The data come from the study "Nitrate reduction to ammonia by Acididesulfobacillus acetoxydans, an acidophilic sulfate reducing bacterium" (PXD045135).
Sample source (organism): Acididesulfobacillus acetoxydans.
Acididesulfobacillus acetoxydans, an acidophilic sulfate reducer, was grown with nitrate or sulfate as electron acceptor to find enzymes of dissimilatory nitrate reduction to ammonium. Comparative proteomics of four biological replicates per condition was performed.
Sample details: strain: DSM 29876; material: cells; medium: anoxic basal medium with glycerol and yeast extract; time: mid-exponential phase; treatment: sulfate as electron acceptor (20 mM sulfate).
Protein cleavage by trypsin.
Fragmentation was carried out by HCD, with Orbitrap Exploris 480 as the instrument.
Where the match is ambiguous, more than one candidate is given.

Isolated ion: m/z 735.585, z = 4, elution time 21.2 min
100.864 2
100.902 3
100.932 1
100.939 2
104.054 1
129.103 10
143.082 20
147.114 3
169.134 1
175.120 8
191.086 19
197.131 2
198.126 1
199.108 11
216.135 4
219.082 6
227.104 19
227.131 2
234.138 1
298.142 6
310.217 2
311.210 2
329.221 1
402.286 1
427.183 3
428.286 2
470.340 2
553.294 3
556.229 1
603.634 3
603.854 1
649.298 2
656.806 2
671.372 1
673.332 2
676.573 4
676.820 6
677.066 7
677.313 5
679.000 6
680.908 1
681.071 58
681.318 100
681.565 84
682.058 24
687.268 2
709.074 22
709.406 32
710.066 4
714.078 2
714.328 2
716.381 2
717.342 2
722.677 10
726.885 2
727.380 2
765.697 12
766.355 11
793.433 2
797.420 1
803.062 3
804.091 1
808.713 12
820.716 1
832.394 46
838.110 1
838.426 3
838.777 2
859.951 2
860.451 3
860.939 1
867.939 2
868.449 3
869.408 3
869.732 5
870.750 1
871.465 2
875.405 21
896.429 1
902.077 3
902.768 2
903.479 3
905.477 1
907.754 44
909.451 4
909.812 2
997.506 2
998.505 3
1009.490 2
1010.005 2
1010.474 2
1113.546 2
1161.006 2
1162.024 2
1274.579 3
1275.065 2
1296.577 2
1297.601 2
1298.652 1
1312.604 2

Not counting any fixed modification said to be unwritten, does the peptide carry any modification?
No, none to report.

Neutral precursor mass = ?
2938.311 Da, found by subtracting 1.00728 from the m/z and multiplying the difference by 4.

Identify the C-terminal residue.
R, arginine.

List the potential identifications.
#1 SMPEAEEMPEAERMSEAERMSEVKR [0.99]

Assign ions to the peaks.
mz,ion
175.120,y1
402.286,y3
553.294,y9^2+
603.634,y15^3+
679.000,y17^3+
722.677,y18^3+
765.697,y19^3+
808.713,y20^3+
832.394,y21^3+
1312.604,y22^2+
875.405,y22^3+
656.806,y22^4+
907.754,y23^3+
681.071,y23^4+
219.082,b2
896.429,y15-NH3^2+
1009.490,y17-NH3^2+
191.086,a2
298.142,internal-PEA
427.183,internal-PEAE
556.229,internal-PEAEE
687.268,internal-PEAEEM
714.328,internal-PEAERM
104.054,imm. M
681.318,y23^4+ isotope
681.565,y23^4+ 2nd isotope